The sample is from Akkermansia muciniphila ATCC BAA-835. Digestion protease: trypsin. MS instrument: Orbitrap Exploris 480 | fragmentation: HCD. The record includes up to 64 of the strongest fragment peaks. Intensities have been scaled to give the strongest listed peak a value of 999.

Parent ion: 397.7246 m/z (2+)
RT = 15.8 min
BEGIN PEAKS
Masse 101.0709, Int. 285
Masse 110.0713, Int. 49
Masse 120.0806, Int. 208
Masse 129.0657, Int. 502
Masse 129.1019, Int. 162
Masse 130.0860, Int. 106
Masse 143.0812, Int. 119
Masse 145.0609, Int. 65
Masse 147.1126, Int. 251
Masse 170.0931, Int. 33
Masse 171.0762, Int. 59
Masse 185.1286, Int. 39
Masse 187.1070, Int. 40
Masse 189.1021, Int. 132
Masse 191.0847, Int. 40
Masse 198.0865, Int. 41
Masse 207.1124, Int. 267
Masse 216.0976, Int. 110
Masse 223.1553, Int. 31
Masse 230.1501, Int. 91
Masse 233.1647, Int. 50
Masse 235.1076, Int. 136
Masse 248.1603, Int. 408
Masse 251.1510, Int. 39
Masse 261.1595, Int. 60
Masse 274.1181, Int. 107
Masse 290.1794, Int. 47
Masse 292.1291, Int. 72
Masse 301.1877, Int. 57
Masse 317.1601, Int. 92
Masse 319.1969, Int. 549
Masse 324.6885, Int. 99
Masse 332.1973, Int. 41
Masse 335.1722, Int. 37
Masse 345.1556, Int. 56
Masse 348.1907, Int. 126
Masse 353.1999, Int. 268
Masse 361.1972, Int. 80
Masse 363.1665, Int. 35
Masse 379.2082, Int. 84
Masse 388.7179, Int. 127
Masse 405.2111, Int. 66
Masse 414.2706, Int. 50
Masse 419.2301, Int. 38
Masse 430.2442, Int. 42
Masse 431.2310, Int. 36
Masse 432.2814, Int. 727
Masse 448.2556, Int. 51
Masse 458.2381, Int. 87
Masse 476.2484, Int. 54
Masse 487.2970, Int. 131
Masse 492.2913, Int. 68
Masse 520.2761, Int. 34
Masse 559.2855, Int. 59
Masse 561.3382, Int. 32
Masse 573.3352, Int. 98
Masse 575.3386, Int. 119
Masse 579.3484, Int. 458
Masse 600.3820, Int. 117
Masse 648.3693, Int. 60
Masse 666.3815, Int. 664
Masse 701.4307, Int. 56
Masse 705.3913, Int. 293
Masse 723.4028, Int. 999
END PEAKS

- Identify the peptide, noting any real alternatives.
  AGSFLATK
Conf.: 99%

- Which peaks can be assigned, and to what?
  a2+ 101.0709 | immonium F 120.0806 | b2+ 129.0657 | y1-H2O+ 129.1019 | y1-NH3+ 130.0860 | internal-GS 145.0609 | y1+ 147.1126 | internal-LA 185.1286 | b3-H2O+ 198.0865 | internal-SF-CO 207.1124 | b3+ 216.0976 | y2-H2O+ 230.1501 | internal-FL-CO 233.1647 | internal-SF 235.1076 | y2+ 248.1603 | internal-FL 261.1595 | internal-GSF-H2O 274.1181 | y5++ 290.1794 | internal-GSF 292.1291 | y3-H2O+ 301.1877 | y3+ 319.1969 | y6-H2O++ 324.6885 | internal-FLA 332.1973 | a4+ 335.1722 | b4-H2O+ 345.1556 | internal-SFL 348.1907 | y7-H2O++ 353.1999 | b4+ 363.1665 | p-H2O++ 388.7179 | internal-GSFL 405.2111 | y4-H2O+ 414.2706 | internal-SFLA 419.2301 | y4+ 432.2814 | a5+ 448.2556 | b5-H2O+ 458.2381 | b5+ 476.2484 | y5-H2O+ 561.3382 | y5+ 579.3484 | y6-H2O+ 648.3693 | y6+ 666.3815 | y7-H2O+ 705.3913 | y7+ 723.4028
Further peaks fit a co-eluting peptide: HIQLTLSRPK [z=3] - b2+ 251.1510 | b3+ 379.2082 | y4+ 487.2970 | b4+ 492.2913 | y5+ 600.3820 | y6+ 701.4307